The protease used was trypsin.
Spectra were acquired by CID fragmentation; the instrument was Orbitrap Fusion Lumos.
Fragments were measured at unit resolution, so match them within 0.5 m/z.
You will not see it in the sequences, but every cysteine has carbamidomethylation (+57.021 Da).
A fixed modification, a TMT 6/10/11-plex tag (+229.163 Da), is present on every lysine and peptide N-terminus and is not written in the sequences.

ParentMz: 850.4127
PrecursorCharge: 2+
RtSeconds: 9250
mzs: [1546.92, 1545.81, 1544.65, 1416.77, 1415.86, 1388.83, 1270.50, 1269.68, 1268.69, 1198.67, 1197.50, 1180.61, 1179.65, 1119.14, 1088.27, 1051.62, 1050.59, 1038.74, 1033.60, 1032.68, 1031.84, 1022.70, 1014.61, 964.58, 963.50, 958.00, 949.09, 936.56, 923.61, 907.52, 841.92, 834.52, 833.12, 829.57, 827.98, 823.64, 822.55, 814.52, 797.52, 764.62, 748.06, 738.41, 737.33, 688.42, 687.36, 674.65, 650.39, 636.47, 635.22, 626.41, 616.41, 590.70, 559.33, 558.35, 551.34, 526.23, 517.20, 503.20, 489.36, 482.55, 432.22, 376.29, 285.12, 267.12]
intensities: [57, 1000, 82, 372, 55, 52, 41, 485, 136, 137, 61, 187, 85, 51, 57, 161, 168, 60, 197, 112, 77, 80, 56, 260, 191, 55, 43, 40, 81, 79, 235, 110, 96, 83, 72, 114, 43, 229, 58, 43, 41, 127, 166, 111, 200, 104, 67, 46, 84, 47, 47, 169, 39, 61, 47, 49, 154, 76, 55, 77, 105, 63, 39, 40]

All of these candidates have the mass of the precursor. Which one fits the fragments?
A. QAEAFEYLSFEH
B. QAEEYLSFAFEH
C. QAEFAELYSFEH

Which one? B, QAEEYLSFAFEH. How many b and y ions match? 7 for A, 14 for B and 7 for C.

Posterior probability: 99%
Annotation: y2-H2O+ = 267.12 | y2+ = 285.12 | y3+ = 432.22 | y4+ = 503.20 | b3+ = 558.35 | y10++ = 636.47 | y5+ = 650.39 | b4+ = 687.36 | b4+ iso1 = 688.42 | y6+ = 737.33 | a5+ = 822.55 | b6+ = 963.50 | b7-H2O+ = 1032.68 | b7-NH3+ = 1033.60 | b7+ = 1050.59 | b8-H2O+ = 1179.65 | b8-NH3+ = 1180.61 | b8+ = 1197.50 | b9+ = 1268.69 | b10+ = 1415.86 | b11+ = 1544.65